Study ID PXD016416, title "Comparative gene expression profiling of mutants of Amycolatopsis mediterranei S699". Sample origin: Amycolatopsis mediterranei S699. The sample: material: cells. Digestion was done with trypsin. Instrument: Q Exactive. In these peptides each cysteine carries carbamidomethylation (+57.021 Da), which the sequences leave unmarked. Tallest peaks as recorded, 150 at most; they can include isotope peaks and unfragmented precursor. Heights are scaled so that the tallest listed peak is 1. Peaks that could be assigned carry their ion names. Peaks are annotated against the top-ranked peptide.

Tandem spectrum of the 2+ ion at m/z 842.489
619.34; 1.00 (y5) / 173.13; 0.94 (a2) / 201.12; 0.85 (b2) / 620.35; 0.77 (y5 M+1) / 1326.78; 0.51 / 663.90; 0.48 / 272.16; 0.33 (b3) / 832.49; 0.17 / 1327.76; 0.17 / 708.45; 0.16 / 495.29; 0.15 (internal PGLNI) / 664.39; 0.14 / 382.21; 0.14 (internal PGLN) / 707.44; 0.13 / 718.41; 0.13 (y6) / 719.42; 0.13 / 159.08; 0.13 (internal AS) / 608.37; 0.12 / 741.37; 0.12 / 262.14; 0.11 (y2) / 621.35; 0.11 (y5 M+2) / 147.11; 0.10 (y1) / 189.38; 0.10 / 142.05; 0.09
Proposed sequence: TVASPGLNILVPFLDK (highly likely)
Modifications: none; Molecular formula: C79H130N18O22; Share of listed intensity explained: 67%; Backbone bonds with an ion: 6 of 15; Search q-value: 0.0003; Organism: Amycolatopsis mediterranei; Order not shown by the fragments: T1-V2, S4-L10, P12-L14